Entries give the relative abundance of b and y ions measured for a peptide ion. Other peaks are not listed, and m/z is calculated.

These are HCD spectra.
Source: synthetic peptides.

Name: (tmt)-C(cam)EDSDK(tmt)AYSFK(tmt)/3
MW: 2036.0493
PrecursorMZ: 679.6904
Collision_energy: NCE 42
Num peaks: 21
376.276 88 y(1)
390.201 52 b(1)
519.243 35 b(2)
523.344 46 y(2)
597.297 28 b(6)^2
601.371 65 y(6)^2
610.376 61 y(3)
632.816 21 b(7)^2
634.270 100 b(3)
658.884 6 y(7)^2
702.400 28 y(8)^2
714.347 14 b(8)^2
721.302 12 b(4)
757.864 9 b(9)^2
759.914 7 y(9)^2
773.440 45 y(4)
824.435 7 y(10)^2
831.398 4 b(10)^2
836.329 96 b(5)
844.477 33 y(5)
1193.587 4 b(6)

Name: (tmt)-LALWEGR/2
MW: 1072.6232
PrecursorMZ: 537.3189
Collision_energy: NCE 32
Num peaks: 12
175.119 23 y(1)
232.140 100 y(2)
343.254 23 b(1)
361.183 3 y(3)
414.291 22 b(2)
527.375 47 b(3)
547.262 8 y(4)
660.346 10 y(5)
713.455 31 b(4)
731.383 30 y(6)
842.497 63 b(5)
899.519 13 b(6)

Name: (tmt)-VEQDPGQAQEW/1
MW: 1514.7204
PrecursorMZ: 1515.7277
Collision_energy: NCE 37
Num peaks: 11
205.097 1 y(1)
329.239 22 b(1)
458.281 30 b(2)
586.340 18 b(3)
701.367 100 b(4)
798.419 2 b(5)
815.368 3 y(7)
855.441 7 b(6)
983.500 16 b(7)
1054.537 5 b(8)
1182.595 3 b(9)

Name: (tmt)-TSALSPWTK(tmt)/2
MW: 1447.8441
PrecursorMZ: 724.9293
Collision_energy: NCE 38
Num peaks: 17
331.218 52 b(1)
376.276 78 y(1)
380.731 3 y(4)^2
418.250 51 b(2)
477.323 64 y(2)
489.287 100 b(3)
602.371 71 b(4)
663.403 13 y(3)
689.403 73 b(5)
760.456 94 y(4)
786.456 2 b(6)
847.488 37 y(5)
960.572 9 y(6)
972.535 7 b(7)
1031.609 5 y(7)
1073.583 4 b(8)
1118.641 10 y(8)

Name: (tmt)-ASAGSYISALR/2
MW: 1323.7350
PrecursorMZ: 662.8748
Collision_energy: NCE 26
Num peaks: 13
175.119 100 y(1)
301.207 71 b(1)
388.239 29 b(2)
459.276 29 b(3)
603.330 14 b(5)
766.393 43 b(6)
866.473 29 y(8)
879.477 43 b(7)
937.510 29 y(9)
966.509 29 b(8)
1024.542 100 y(10)
1037.547 57 b(9)
1150.631 57 b(10)

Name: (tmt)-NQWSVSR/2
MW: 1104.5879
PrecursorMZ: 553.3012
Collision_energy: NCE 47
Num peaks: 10
175.119 93 y(1)
262.151 22 y(2)
344.213 55 b(1)
448.251 20 y(4)
472.272 100 b(2)
634.331 17 y(5)
658.351 39 b(3)
745.383 49 b(4)
762.389 12 y(6)
844.451 5 b(5)

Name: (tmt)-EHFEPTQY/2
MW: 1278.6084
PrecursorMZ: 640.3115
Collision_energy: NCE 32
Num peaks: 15
182.081 3 y(1)
310.140 7 y(2)
359.213 8 b(1)
386.695 22 b(4)^2
411.187 2 y(3)
435.221 16 b(5)^2
485.745 4 b(6)^2
496.272 32 b(2)
508.240 11 y(4)
549.775 4 b(7)^2
643.340 26 b(3)
772.383 100 b(4)
869.435 3 b(5)
970.483 9 b(6)
1098.542 1 b(7)

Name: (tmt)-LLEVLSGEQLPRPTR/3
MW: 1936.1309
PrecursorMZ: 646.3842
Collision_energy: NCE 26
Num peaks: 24
175.119 33 y(1)
313.690 13 y(5)^2
343.254 30 b(1)
370.232 8 y(6)^2
373.219 20 y(3)
434.262 100 y(7)^2
456.338 15 b(2)
527.294 10 y(9)^2
570.810 12 y(10)^2
585.381 27 b(3)
626.373 28 y(5)
627.352 47 y(11)^2
676.886 51 y(12)^2
684.449 31 b(4)
741.407 33 y(13)^2
782.967 27 b(12)^2
797.533 28 b(5)
797.949 64 y(14)^2
882.017 42 b(14)^2
884.565 11 b(6)
941.587 7 b(7)
1070.630 34 b(8)
1198.688 7 b(9)
1311.772 4 b(10)

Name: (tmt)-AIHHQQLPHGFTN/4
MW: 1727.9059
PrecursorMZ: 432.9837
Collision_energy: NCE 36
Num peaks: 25
133.061 35 y(1)
272.827 4 b(5)^3
276.179 3 b(3)^2
288.132 5 y(5)^2
301.207 14 b(1)
315.514 10 b(6)^3
344.708 24 b(4)^2
385.559 1 b(8)^3
393.201 3 y(7)^2
408.738 56 b(5)^2
414.291 36 b(2)
431.246 49 b(9)^3
439.215 2 y(11)^3
450.253 50 b(10)^3
472.767 100 b(6)^2
499.276 2 b(11)^3
529.309 95 b(7)^2
551.350 67 b(3)
577.835 27 b(8)^2
646.365 6 b(9)^2
674.875 3 b(10)^2
688.409 10 b(4)
816.468 2 b(5)
944.526 2 b(6)
1057.610 3 b(7)

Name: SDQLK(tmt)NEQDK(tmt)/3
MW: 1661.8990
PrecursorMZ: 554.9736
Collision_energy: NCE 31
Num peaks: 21
203.066 16 b(2)
310.184 3 y(3)^2
331.125 36 b(3)
374.706 2 y(4)^2
376.276 47 y(1)
401.237 16 b(5)^2
431.727 3 y(5)^2
444.209 8 b(4)
458.258 5 b(6)^2
491.303 70 y(2)
522.780 25 b(7)^2
586.809 2 b(8)^2
610.356 66 y(6)^2
619.361 100 y(3)
666.898 36 y(7)^2
730.927 6 y(8)^2
748.404 30 y(4)
801.467 21 b(5)
862.447 43 y(5)
915.510 5 b(6)
1044.552 6 b(7)

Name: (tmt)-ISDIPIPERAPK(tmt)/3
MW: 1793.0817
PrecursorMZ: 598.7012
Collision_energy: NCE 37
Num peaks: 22
237.168 2 y(2)^2
343.254 11 b(1)
350.737 14 y(4)^2
376.276 7 y(1)
430.286 4 b(2)
463.785 11 y(6)^2
473.328 26 y(2)
520.327 1 y(7)^2
544.366 11 y(3)
545.313 75 b(3)
568.853 22 y(8)^2
625.395 100 y(9)^2
658.397 41 b(4)
661.388 2 b(10)^2
682.909 3 y(10)^2
700.467 1 y(4)
726.425 16 y(11)^2
755.450 6 b(5)
868.534 13 b(6)
926.562 8 y(6)
1039.646 1 y(7)
1136.699 8 y(8)

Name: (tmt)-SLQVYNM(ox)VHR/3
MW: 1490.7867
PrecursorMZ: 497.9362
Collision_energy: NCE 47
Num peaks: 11
156.593 2 y(2)^2
175.119 48 y(1)
312.178 20 y(2)
317.202 65 b(1)
411.246 13 y(3)
430.286 83 b(2)
558.345 100 b(3)
657.413 15 b(4)
672.325 3 y(5)
820.477 2 b(5)
934.520 1 b(6)

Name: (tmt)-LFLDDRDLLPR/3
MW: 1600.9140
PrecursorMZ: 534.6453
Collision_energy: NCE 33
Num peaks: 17
175.119 3 y(1)
272.172 5 y(2)
343.254 4 b(1)
385.238 20 y(6)^2
442.751 100 y(7)^2
490.323 5 b(2)
495.285 2 b(6)^2
498.340 7 y(4)
552.798 7 b(7)^2
603.407 3 b(3)
609.340 4 b(8)^2
613.367 6 y(5)
630.341 3 y(10)^2
665.882 9 b(9)^2
714.408 3 b(10)^2
718.434 43 b(4)
833.461 5 b(5)